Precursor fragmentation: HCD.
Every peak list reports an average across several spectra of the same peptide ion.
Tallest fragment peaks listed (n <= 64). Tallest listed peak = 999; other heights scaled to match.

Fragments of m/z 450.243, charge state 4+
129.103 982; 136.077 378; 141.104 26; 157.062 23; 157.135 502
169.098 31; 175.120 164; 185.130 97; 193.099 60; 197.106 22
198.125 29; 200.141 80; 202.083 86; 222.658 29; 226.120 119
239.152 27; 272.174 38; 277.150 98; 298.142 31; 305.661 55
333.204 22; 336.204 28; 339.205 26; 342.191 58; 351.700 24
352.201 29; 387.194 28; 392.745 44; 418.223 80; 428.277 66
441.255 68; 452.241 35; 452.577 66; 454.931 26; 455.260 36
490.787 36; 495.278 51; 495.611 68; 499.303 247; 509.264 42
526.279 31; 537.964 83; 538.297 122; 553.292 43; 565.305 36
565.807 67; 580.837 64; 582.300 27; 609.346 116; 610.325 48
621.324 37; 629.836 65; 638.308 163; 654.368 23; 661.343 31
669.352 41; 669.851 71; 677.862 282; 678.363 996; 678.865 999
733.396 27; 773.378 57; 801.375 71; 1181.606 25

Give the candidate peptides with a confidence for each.
GRFGYGYVNLKDRPR (99%)

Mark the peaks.
m/z 136.077: imm. Y
m/z 499.303: y8^2+
m/z 175.120: y1
m/z 638.308: b6
m/z 609.346: y10^2+
m/z 418.223: b4
m/z 801.375: b7
m/z 441.255: y7-NH3^2+
m/z 428.277: y3
m/z 580.837: y9^2+
m/z 773.378: a7
m/z 392.745: y6^2+
m/z 272.174: y2
m/z 490.787: y8-NH3^2+
m/z 526.279: y4-NH3
m/z 336.204: y5^2+
m/z 654.368: y5-NH3
m/z 333.204: y8^3+
m/z 197.106: b2-NH3

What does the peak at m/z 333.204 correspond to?
m/z 333.204 represents y8^3+, namely the last 8 residues (VNLKDRPR), charge 3+.

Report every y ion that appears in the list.
y1, y2, y3, y5, y6, y8, y9 and y10.

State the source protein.
NADH-quinone oxidoreductase subunit G (nuoG, P33602), residues 266 to 280.

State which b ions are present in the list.
b4, b6 and b7.